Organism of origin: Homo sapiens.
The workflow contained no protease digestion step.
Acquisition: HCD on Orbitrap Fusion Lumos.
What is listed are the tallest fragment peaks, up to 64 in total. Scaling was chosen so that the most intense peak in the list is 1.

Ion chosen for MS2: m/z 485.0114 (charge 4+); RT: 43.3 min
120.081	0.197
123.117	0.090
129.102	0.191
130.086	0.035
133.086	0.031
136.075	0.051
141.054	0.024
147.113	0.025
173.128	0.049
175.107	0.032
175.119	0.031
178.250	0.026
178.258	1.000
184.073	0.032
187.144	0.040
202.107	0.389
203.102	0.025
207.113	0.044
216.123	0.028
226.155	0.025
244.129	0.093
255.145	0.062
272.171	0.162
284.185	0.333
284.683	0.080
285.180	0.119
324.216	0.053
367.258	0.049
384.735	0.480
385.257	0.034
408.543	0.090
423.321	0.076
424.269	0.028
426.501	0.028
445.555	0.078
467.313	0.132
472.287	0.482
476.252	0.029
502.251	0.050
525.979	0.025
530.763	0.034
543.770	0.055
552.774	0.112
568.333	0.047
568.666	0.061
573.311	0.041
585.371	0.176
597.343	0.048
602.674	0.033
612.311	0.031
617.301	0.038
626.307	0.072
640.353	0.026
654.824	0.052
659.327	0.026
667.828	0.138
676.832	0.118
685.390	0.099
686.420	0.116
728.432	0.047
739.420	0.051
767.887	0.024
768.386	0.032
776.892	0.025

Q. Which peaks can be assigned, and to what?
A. {"175.119": "y1", "272.171": "y2", "385.257": "y3", "472.287": "y4", "585.371": "y5", "686.420": "y6", "203.102": "b2", "502.251": "b8^2", "552.774": "b9^2", "626.307": "b10^2", "676.832": "b11^2", "776.892": "b13^2", "255.145": "y2-NH3", "284.185": "y5-H2O^2", "543.770": "b9-H2O^2", "617.301": "b10-H2O^2", "667.828": "b11-H2O^2", "767.887": "b13-H2O^2", "175.107": "a2", "120.081": "imm F", "136.075": "imm Y", "768.386": "b13-H2O^2 13C"}

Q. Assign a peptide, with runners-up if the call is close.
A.
1. TTKDTYRHTFTLSLPR (confidence 0.99)

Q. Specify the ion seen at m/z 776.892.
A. Ion b13^2 is the peak at m/z 776.892: the first 13 residues (TTKDTYRHTFTLS), charge 2+.

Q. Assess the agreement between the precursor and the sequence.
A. -0.1 ppm, based on a calculated m/z of 485.0114.

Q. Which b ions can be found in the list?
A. b2, b8, b9, b10, b11 and b13.